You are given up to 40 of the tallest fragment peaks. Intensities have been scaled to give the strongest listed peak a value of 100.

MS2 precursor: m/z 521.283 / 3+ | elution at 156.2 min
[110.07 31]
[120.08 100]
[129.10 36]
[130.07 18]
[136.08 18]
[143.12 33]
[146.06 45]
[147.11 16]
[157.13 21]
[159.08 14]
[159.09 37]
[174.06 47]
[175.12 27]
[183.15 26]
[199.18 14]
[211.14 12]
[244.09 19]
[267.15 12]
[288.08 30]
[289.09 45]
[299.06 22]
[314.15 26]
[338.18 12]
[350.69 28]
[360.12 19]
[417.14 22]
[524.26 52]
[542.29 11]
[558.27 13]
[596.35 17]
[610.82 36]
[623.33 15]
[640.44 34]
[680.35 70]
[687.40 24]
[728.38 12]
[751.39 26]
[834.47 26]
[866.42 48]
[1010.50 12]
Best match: GIKNEWFEQVLAK [90%]
Modified residues: none
Chemical formula: C73H112N18O20
Monoisotopic mass: 1560.8300 Da
Bonds covered: 4 of 12
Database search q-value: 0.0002
From protein: Protein CLEC16A homolog (ema, Q9VEV4)
Organism: Drosophila melanogaster
Measured neutral mass: 1560.827 Da
Stretches of unproven order: G1-E5, E8-A12
Fragment assignments: imm(F) (120.08); imm(W) (159.09); y1-H2O+ (129.10); a2+ (143.12); y7+ (834.47); y6+ (687.40); y1+ (147.11); internal-KNEW (558.27); b6+ (728.38); b5+ (542.29)

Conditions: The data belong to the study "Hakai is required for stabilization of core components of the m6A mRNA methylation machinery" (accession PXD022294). The specimen is from Drosophila melanogaster. Sample conditions: strain: S2R+; material: cells; genotype: control knockdown (lacZ dsRNA). The sample was digested using trypsin. Tandem mass spectra were obtained on Q Exactive Plus by means of HCD fragmentation.